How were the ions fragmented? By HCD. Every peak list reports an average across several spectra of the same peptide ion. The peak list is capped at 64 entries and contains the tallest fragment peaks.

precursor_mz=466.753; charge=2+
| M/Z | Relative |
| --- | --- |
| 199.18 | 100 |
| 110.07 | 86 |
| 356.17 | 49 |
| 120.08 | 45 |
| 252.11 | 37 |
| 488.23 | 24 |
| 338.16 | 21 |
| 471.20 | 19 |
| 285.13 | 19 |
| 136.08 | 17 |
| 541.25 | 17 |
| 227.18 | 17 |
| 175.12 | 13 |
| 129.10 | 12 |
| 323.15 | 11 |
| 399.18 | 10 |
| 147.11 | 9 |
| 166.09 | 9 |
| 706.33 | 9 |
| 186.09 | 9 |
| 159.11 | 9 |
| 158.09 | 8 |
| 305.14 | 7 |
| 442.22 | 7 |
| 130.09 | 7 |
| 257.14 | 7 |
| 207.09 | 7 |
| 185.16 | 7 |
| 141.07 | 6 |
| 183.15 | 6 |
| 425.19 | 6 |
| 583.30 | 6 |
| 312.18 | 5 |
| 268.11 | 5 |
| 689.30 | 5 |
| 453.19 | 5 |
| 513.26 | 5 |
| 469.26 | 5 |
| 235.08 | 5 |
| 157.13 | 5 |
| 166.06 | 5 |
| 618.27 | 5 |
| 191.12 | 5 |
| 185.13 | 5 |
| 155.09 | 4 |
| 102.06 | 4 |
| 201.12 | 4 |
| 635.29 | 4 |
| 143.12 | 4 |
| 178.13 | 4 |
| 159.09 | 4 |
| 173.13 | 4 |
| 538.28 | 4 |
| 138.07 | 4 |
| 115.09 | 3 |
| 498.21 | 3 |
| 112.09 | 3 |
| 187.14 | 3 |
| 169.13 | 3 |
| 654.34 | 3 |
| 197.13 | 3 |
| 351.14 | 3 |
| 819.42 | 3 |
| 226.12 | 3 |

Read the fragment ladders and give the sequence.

For the precursor at m/z 466.753 in charge state 2+, the neutral mass is 931.491 Da.

Series: y; read from: C-terminus; start: water plus a proton (19.018):
y1 166.09: +147.07 = F
y? 488.23: +322.14 = residues left unassigned
y? 635.29: +147.06 = F
y? 706.33: +71.04 = A
y? 819.42: +113.09 = L/I
Last y ion to whole peptide (MH+): 113.08 = L/I

These singly charged ions give only part of the sequence: LLAF{322.14}F. Mass does not tell L from I, so L stands for either.

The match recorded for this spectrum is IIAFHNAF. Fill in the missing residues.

- HNA: calculated 322.139, observed 322.14
Total: 931.492 Da calculated, 931.491 Da from the precursor.

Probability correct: 99%
Peak annotations: 199.18: a2; 110.07: imm H; 356.17: int(AFH); 120.08: imm F; 252.11: int(HN); 488.23: y4; 471.20: y4-NH3; 285.13: int(FH); 227.18: b2; 323.15: int(HNA); 399.18: int(FHN); 166.09: y1; 706.33: y6; 186.09: int(NA); 158.09: int(NA-CO); 257.14: int(FH-CO); 689.30: y6-NH3; 469.26: int(IAFH); 157.13: int(IA-CO); 618.27: y5-NH3; 185.13: int(IA); 635.29: y5; 819.42: y7